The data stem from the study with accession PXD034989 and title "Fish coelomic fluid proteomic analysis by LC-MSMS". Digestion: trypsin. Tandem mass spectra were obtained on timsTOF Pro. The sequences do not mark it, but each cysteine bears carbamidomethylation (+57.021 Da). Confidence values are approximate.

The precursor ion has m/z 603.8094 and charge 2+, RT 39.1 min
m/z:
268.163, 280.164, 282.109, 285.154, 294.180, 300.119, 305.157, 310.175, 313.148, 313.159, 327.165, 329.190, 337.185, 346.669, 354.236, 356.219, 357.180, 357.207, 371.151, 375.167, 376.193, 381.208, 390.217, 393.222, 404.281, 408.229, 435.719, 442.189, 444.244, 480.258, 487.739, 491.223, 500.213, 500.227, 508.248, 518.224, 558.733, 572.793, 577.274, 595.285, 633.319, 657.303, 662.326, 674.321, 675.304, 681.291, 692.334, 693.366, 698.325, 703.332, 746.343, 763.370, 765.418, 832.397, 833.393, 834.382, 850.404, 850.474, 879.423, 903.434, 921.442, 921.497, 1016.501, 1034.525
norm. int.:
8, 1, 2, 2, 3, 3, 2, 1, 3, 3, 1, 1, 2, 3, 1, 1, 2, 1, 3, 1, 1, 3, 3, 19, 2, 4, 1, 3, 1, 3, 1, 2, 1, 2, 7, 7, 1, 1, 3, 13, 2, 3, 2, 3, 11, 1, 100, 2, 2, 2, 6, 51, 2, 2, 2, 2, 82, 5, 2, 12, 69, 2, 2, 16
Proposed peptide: ATLASAPSDAFR
Probability: 99%
Mods: none | Molecular formula: C52H83N15O18 | Calculated monoisotopic mass: 1205.6041 Da | Bonds covered: 8 of 11 | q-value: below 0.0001 | Measured neutral mass: 1205.604 Da
Fragment annotation:
m/z 393.222: y3
m/z 508.248: y4
m/z 595.285: y5
m/z 692.334: y6
m/z 346.669: y6++
m/z 763.370: y7
m/z 850.404: y8
m/z 921.442: y9
m/z 1034.525: y10
m/z 357.207: b4
m/z 444.244: b5
m/z 305.157: y2-NH3
m/z 376.193: y3-NH3
m/z 491.223: y4-NH3
m/z 577.274: y5-H2O
m/z 674.321: y6-H2O
m/z 675.304: y6-NH3
m/z 746.343: y7-NH3
m/z 832.397: y8-H2O
m/z 903.434: y9-H2O
m/z 1016.501: y10-H2O
m/z 268.163: b3-H2O
m/z 282.109: internal PSD-H2O
m/z 300.119: internal PSD
m/z 327.165: internal ASAP
m/z 518.224: internal PSDAF
m/z 833.393: y8-H2O 13C